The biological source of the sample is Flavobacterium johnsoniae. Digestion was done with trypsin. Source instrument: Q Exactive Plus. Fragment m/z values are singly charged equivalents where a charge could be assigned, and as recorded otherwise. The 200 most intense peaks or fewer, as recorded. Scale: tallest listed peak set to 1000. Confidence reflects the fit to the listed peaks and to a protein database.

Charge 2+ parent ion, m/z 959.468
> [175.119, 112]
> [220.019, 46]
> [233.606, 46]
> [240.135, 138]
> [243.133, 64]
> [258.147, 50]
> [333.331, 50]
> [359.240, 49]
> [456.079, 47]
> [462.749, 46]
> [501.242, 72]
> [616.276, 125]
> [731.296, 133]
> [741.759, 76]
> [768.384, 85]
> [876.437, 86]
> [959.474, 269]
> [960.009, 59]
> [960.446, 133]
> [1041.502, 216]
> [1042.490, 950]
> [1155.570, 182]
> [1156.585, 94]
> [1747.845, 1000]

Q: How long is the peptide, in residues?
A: Its length is 15 residues.

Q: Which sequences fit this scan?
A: EKYENVIPTIN(deam)DYYR 0.99

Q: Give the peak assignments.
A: 175.119 = y1 | 240.135 = b2-H2O | 258.147 = b2 | 501.242 = y3 | 616.276 = y4 | 731.296 = y5 | 876.437 = b7 | 1042.490 = y8 | 1155.570 = y9